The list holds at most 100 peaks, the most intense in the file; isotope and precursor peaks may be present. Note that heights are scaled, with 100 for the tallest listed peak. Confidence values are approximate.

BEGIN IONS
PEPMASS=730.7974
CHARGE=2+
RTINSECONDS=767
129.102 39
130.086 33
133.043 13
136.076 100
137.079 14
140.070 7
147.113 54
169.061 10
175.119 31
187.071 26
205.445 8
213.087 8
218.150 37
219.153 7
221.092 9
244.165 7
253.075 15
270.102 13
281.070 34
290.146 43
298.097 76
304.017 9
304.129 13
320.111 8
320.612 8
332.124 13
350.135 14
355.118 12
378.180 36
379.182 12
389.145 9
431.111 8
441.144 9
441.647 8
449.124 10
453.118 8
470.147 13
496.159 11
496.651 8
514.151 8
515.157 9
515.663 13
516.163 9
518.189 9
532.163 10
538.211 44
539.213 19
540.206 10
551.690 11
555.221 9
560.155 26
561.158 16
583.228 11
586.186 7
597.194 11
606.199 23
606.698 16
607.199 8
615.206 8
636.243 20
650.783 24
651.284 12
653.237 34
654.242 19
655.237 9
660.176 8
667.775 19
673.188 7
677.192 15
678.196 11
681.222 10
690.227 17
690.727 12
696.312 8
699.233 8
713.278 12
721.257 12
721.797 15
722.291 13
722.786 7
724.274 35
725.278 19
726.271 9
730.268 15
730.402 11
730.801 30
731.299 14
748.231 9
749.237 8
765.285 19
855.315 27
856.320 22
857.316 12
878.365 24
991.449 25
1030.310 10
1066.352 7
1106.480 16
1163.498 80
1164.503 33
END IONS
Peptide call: C[+57.0215]HGDLLEC[+57.0215]ADDR
Certainty: 99%
Mods: carbamidomethylation on C1 and carbamidomethylation on C8
Formula: C56H89N19O23S2
Monoisotopic mass: 1459.5820 Da
Precursor error: -1.2 ppm
Bond coverage: 9 of 11
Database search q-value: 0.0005
Measured neutral mass: 1459.580 Da
Cleavage: one end was not made by the enzyme
Ions assigned:
mz,ion
175.119,y1
290.146,y2
636.243,y5
765.285,y6
878.365,y7
991.449,y8
1106.480,y9
1163.498,y10
650.783,y11^2
298.097,b2
355.118,b3
470.147,b4
583.228,b5
696.312,b6
133.043,a1
270.102,a2
721.797,precursor-H2O^2
730.801,precursor^2
651.284,y11^2 iso1
731.299,precursor^2 iso1
1164.503,y10 iso1

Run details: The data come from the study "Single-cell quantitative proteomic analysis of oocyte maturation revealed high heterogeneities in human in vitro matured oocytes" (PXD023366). This sample is of Homo sapiens origin. Sample details: material: oocyte (single cell); time: metaphase II; treatment: in vitro maturation. Digestion was done with trypsin. Peptides were fragmented with HCD and the spectra were recorded on Q Exactive HF.